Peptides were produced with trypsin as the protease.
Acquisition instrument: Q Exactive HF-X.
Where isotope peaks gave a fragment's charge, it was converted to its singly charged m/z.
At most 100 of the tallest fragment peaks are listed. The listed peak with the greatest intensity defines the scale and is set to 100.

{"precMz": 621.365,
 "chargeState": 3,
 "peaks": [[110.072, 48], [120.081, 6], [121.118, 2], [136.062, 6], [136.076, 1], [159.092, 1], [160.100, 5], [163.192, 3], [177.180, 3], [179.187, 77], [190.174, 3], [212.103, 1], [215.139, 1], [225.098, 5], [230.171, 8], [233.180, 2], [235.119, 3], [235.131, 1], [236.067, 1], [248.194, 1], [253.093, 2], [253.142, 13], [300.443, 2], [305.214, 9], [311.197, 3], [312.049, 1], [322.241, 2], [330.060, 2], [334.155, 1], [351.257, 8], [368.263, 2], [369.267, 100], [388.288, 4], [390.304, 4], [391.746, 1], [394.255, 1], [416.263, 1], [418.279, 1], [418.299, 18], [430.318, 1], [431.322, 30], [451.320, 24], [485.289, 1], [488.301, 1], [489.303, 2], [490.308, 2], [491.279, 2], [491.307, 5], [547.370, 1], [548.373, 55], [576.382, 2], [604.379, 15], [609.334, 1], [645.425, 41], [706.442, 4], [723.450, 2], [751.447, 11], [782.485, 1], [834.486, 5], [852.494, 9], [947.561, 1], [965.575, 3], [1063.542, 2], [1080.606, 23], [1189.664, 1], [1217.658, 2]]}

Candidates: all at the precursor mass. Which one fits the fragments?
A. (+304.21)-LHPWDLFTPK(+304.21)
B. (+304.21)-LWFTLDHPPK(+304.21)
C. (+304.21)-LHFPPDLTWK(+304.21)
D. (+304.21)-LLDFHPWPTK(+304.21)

Best fit: B

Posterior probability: 99%
Peak assignments:
- 110.072: H immonium
- 120.081: F immonium
- 159.092: W immonium
- 215.139: internal-TL
- 225.098: internal-DH-CO
- 235.119: internal-HP
- 253.093: internal-DH
- 305.214: cleaved tag
- 334.155: internal-WF
- 390.304: a1
- 391.746: y4++
- 418.299: b1
- 451.320: y1
- 548.373: y2
- 576.382: a2
- 604.379: b2
- 609.334: b7++
- 645.425: y3
- 723.450: a3
- 751.447: b3
- 782.485: y4
- 834.486: b4-H2O
- 852.494: b4
- 947.561: b5-H2O
- 965.575: b5
- 1080.606: b6
- 1189.664: a7
- 1217.658: b7